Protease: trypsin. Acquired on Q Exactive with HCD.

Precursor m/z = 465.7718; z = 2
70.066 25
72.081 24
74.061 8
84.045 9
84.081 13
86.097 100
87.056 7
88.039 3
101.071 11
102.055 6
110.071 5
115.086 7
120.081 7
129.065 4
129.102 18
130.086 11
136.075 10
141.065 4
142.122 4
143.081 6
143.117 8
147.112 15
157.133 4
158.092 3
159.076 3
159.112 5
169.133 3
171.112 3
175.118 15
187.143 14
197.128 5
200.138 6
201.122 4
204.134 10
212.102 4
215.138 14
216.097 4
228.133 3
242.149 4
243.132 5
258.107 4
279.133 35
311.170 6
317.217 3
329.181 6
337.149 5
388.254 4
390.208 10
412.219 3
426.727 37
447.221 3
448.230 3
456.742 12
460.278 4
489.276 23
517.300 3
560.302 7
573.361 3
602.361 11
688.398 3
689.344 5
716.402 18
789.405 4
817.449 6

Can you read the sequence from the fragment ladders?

For precursor m/z 465.7718 and charge 2+: neutral mass 929.529 Da.

The y series goes from the C-terminus, and its starting value is water plus a proton (19.018):
y1 175.118: +156.100 = R
y3 390.208: +215.090 = a gap that fits N + T, or Q + S (order open)
y4 489.276: +99.068 = V
y5 602.361: +113.085 = L/I
y6 716.402: +114.041 = N
y7 817.449: +101.047 = T
Going from the last y ion to the whole peptide (MH+): 113.09 = L/I

b-ion ladder, read starting at the N-terminus, from a single proton (1.007):
b2 215.138: +214.131 = a gap that fits L/I + T (order open)
b3 329.181: +114.043 = N

Combined: LTNLV[215.090 Da]R. These steps give only the mass of each gap. Read L as L or I.

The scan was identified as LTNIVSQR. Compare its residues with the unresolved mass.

- SQ: calculated 215.091, observed 215.090
Whole peptide: calculated 929.529 Da, measured 929.529.

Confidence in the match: 99%
Ion assignments: V immonium (72.081), T immonium (74.061), Q-NH3 immonium (84.045), L/I immonium (86.097), N immonium (87.056), Q immonium (101.071), y1-NH3 (158.092), y1 (175.118), a2 (187.143), b2-H2O (197.128), NI-CO internal (200.138), b2 (215.138), TN internal (216.097), NI internal (228.133), b3-H2O (311.170), b3 (329.181), y3 (390.208), y4 (489.276), y5 (602.361), y6 (716.402), y7 (817.449)